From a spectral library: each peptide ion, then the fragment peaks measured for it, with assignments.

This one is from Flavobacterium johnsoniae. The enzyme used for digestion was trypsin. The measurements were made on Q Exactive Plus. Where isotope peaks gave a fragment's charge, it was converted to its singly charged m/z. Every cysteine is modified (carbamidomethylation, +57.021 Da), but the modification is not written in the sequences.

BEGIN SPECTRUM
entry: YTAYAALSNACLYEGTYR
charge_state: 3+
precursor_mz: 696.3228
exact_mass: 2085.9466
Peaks
(147.11, 10)
(159.09, 15)
(175.12, 12) (y1)
(192.10, 11)
(201.09, 6)
(202.08, 11) (int. SN)
(207.11, 3) (int. AY-CO)
(215.14, 4)
(219.15, 3)
(230.13, 4)
(231.11, 7)
(235.11, 10) (int. AY)
(237.12, 18) (a2)
(246.13, 9)
(247.11, 8) (b2-H2O)
(248.14, 9)
(249.16, 4)
(265.12, 12) (b2)
(276.14, 5)
(293.11, 7) (int. YE)
(306.14, 9) (int. AYA)
(318.15, 8) (b3-H2O)
(329.15, 3)
(330.14, 9)
(338.18, 6) (y2)
(347.17, 6)
(347.23, 7)
(389.18, 3)
(407.19, 4) (int. TAYA)
(439.23, 10) (y3)
(451.63, 4)
(457.24, 4)
(459.19, 4)
(496.25, 57) (y4)
(531.24, 3) (y8^2)
(533.26, 4)
(574.36, 13)
(596.27, 4)
(597.29, 6)
(607.29, 4) (y5-H2O)
(625.20, 3)
(625.29, 55) (y5)
(641.29, 11) (b6)
(673.42, 17)
(686.39, 29)
(719.33, 4)
(754.37, 8)
(786.51, 15)
(788.36, 100) (y6)
(867.43, 6)
(901.44, 56) (y7)
(913.48, 5)
(914.56, 8)
(995.51, 6)
(996.52, 8)
(1061.47, 37) (y8)
(1062.49, 17)
(1114.65, 28)
(1132.51, 11) (y9)
(1133.50, 4)
(1372.76, 38)
(1381.03, 4)
END SPECTRUM
Match probability: 0.95

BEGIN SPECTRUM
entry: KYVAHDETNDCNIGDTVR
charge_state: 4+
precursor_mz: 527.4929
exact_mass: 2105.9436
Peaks
(147.11, 3)
(158.09, 2) (y1-NH3)
(160.23, 2)
(171.11, 2) (int. VA)
(175.12, 9) (y1)
(200.14, 2)
(201.12, 2) (int. TV)
(257.16, 2) (y2-NH3)
(302.14, 3)
(344.16, 2)
(375.24, 30) (y3)
(382.30, 2)
(383.58, 2)
(390.11, 2) (int. NDC)
(422.21, 2) (b7^2)
(462.27, 3) (b4)
(472.73, 5) (b8^2)
(480.20, 3)
(490.26, 12) (y4)
(491.40, 2)
(512.23, 2)
(547.28, 100) (y5)
(569.75, 2)
(578.75, 6) (b10-NH3^2)
(579.32, 3)
(586.26, 2)
(588.26, 3)
(595.77, 7)
(596.28, 3)
(599.33, 3) (b5)
(650.25, 2)
(660.37, 9) (y6)
(715.79, 6) (b12-NH3^2)
(1040.47, 9)
(1056.56, 2)
(1058.50, 20) (b9)
(1093.86, 3)
(1157.50, 3)
(1173.52, 38) (b10)
(1177.04, 3)
(1242.54, 11)
(1333.55, 6) (b11)
(1521.53, 2)
END SPECTRUM
Match probability: 0.99